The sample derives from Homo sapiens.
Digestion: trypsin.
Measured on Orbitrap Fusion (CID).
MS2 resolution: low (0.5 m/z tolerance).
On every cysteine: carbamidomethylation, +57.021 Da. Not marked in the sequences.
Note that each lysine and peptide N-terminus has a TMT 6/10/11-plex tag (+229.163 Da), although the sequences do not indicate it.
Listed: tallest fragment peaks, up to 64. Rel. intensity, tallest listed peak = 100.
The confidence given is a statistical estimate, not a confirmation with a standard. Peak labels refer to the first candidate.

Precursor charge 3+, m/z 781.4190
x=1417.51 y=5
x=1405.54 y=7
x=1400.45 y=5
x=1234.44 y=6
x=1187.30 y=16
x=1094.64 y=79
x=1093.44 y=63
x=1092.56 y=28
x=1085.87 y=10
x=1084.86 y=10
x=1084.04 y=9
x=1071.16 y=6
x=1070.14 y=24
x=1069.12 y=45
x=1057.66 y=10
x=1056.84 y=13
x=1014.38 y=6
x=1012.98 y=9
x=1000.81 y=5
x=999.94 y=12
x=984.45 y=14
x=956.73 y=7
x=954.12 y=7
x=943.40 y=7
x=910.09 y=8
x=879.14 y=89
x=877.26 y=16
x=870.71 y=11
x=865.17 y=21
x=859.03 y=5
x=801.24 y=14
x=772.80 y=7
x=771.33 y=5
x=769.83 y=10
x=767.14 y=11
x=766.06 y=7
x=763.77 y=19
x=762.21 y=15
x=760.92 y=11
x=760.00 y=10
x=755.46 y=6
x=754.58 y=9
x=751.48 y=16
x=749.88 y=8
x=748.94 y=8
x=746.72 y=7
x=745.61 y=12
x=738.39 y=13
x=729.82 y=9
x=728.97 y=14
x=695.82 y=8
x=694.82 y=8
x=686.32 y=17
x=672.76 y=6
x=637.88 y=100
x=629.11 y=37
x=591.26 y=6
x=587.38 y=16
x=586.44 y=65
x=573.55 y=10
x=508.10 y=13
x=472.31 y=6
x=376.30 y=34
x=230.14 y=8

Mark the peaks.
376.30 → y1+
586.44 → y3+
508.10 → y5++
573.55 → y6++
637.88 → y7++
694.82 → y8++
956.73 → y12++
999.94 → y13++
591.26 → b3+
738.39 → b4+
879.14 → b11++
984.45 → b13++
587.38 → y3+ 13C

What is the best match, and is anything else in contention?
NSCFSEDQMAKPIK - very high, 99%

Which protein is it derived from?
Serine/threonine-protein kinase SMG1 (SMG1, Q96Q15), residues 3070 to 3083.

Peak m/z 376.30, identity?
m/z 376.30, ion y1+, the last residue (K), charge 1+.

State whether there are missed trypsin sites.
No.

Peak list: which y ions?
y1, y3, y5, y6, y7, y8, y12 and y13.